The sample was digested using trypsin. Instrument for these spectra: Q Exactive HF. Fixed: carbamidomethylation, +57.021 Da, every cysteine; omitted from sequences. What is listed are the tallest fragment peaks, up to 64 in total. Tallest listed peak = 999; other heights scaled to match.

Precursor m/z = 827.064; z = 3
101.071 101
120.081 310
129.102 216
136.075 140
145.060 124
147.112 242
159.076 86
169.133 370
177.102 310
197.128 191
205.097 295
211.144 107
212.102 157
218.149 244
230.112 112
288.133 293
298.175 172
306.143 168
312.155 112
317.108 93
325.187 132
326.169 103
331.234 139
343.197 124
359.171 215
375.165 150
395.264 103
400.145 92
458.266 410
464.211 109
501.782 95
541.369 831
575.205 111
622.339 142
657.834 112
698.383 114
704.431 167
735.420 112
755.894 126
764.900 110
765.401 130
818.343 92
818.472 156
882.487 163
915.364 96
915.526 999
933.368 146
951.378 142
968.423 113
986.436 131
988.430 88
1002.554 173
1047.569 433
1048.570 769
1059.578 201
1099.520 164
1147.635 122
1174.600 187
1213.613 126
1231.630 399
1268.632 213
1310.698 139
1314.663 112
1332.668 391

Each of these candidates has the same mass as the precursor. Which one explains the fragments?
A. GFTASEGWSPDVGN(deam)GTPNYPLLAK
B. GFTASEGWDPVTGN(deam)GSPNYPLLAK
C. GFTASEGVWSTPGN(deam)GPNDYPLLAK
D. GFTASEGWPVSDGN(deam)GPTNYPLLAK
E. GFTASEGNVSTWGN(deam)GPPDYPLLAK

B, namely GFTASEGWDPVTGN(deam)GSPNYPLLAK. Matching the b and y ions to the spectrum gives 11 for A, 19 for B, 8 for C, 9 for D and 8 for E.

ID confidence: confident, 99%
Explained peaks: immonium F at 120.081, y1-H2O at 129.102, immonium Y at 136.075, GS internal at 145.060, y1 at 147.112, AS internal at 159.076, PV-CO internal at 169.133, a2 at 177.102, PV internal at 197.128, b2 at 205.097, PL internal at 211.144, PN internal at 212.102, y2 at 218.149, b3-H2O at 288.133, PVT internal at 298.175, b3 at 306.143, DPV internal at 312.155, GN(deam)GS internal at 317.108, y3 at 331.234, b4-H2O at 359.171, PNY internal at 375.165, PLLA internal at 395.264, y8^2 at 458.266, b5 at 464.211, y9^2 at 501.782, y5 at 541.369, y13-H2O^2 at 657.834, PNYPLL internal at 698.383, y6 at 704.431, y15-H2O^2 at 755.894, y15^2 at 764.900, y15^2 iso1 at 765.401, b8-H2O at 818.343, y7 at 818.472, y8 at 915.526, b9-H2O at 933.368, b9 at 951.378, y9 at 1002.554, y10 at 1059.578, y11 at 1174.600, y12-H2O at 1213.613, y12 at 1231.630, y13-H2O at 1314.663, y13 at 1332.668